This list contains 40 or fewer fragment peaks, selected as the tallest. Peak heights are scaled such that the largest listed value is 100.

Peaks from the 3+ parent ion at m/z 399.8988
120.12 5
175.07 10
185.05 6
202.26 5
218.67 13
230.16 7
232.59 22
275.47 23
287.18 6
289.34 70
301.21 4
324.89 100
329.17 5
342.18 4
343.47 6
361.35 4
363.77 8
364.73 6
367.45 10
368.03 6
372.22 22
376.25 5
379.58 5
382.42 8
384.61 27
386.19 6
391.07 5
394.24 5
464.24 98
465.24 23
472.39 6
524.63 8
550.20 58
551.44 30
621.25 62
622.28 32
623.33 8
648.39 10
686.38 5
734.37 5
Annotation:
ion	m/z
imm F	120.12
y1	175.07
y3^2	202.26
b2^2	232.59
y4^2	275.47
b3^2	289.34
b4^2	324.89
y6^2	367.45
y3-NH3	386.19
b2	464.24
b2 isotope	465.24
y4	550.20
y5	621.25
y5 isotope	622.28
b4	648.39
y6	734.37
Proposed sequence: [+229.1629]-PHIAFPMR [98%]
Formula: C53[13C]4H89N14[15N]O11S | Backbone bonds with an ion: 5 of 7 | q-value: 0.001 | Protein match: Aerobic glycerol-3-phosphate dehydrogenase (glpD, P13035) | Species: Escherichia coli | Measured neutral mass: 1196.675 Da | Cleavage: one end was not made by the enzyme

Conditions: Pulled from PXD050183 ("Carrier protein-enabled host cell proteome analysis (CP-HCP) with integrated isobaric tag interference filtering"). The origin of the sample is Escherichia coli. The sample: strain: DH5-alpha; material: cell lysate digest; medium: LB broth. The proteins were cleaved with trypsin. Tandem mass spectra were obtained on Orbitrap Fusion by means of CID fragmentation. Fragments were measured at unit resolution, so match them within 0.5 m/z.